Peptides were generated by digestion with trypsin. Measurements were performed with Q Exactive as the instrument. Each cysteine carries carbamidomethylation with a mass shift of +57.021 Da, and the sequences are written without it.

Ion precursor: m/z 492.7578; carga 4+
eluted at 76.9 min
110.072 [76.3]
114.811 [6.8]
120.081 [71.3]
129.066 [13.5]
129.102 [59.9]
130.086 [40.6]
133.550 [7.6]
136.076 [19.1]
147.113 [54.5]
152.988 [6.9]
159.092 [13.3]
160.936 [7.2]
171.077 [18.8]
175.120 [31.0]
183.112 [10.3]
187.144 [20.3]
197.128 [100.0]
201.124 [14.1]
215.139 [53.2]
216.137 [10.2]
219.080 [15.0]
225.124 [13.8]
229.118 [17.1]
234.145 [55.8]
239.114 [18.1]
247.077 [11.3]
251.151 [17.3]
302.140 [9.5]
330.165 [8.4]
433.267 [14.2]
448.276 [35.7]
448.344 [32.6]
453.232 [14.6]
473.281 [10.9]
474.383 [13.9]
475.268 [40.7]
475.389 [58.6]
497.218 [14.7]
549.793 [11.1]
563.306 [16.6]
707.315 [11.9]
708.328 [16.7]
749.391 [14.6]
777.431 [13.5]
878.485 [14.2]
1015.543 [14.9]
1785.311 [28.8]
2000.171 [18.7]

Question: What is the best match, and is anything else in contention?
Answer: ELLDMLHTHTTLDTLSK (confident, 99%)

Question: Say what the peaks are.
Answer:
- 147.113: y1
- 234.145: y2
- 448.276: y4
- 563.306: y5
- 777.431: y7
- 878.485: y8
- 1015.543: y9
- 749.391: y13^2
- 129.102: y1-H2O
- 130.086: y1-NH3
- 216.137: y2-H2O
- 549.793: y10-H2O^2
- 225.124: b2-H2O
- 453.232: b4-H2O
- 215.139: a2
- 330.165: int(TLD)
- 497.218: int(DMLH)
- 110.072: immonium H

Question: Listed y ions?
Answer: y1, y2, y4, y5, y7, y8, y9 and y13.

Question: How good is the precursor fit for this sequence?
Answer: Against the calculated m/z of 492.7581, the error is -0.7 ppm.

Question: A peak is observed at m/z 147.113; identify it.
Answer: The m/z 147.113 peak is y1, meaning the last residue (K), charge 1+.